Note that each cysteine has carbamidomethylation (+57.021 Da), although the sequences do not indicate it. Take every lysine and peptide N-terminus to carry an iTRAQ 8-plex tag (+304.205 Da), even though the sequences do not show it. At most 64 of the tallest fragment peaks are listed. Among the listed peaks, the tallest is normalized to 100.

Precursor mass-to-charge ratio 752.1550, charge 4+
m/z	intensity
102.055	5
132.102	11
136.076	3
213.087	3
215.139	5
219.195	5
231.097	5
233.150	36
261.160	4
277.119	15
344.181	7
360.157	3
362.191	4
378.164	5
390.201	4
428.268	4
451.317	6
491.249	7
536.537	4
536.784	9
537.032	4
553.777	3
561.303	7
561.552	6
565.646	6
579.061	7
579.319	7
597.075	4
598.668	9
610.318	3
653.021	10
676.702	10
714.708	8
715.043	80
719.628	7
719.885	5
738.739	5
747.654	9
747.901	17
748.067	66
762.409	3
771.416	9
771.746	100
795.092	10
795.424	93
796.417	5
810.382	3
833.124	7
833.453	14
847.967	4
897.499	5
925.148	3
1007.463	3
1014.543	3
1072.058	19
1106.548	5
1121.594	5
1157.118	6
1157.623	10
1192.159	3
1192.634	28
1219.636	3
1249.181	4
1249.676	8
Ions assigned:
y(1)	132.102
y(2)	233.150
y(3)	362.191
b(10)^2	847.967
b(10)^3	565.646
b(11)^2	897.499
b(11)^3	598.668
b(12)^3	653.021
b(13)^2	1014.543
b(13)^3	676.702
b(14)^2	1072.058
b(14)^3	715.043
b(15)^2	1121.594
b(15)^3	748.067
b(16)^2	1157.118
b(16)^3	771.746
b(17)^2	1192.634
b(17)^3	795.424
b(18)^2	1249.181
b(18)^3	833.124
b(20)^3	925.148
y(2)-18	215.139
y(3)-18	344.181
y(4)-18	491.249
prec-18^4	747.654
prec-17^4	747.901
int. ET-18	213.087
int. ET	231.097
int. LF	261.160
int. FE	277.119
int. DVY	378.164
int. LFE	390.201
immonium E	102.055
immonium Y	136.076
b(18)^3 M+1	833.453
b(16)^2 M+1	1157.623
b(18)^2 M+1	1249.676
Candidate: RVSADKGQEDVYADVAALFETL
Chance of being right: 99%
Lower-ranked matches: none found
PTMs: only the fixed ones | Elemental formula: C119[13C]14H213N33[15N]2O43 | Monoisotopic mass: 3004.5967 Da | Error: -1.9 ppm | Matched intensity: 81% | Backbone bonds with an ion: 12 of 21 | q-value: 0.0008 | Species: Phaeodactylum tricornutum | Neutral mass: 3004.591 Da | Residues the ladder does not order: R1-D10

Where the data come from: This one is from Phaeodactylum tricornutum. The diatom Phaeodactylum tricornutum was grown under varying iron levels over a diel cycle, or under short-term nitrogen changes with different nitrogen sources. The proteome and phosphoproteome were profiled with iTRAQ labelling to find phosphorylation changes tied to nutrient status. The digest was prepared with trypsin. Mass spectrometer used: LTQ Orbitrap Velos.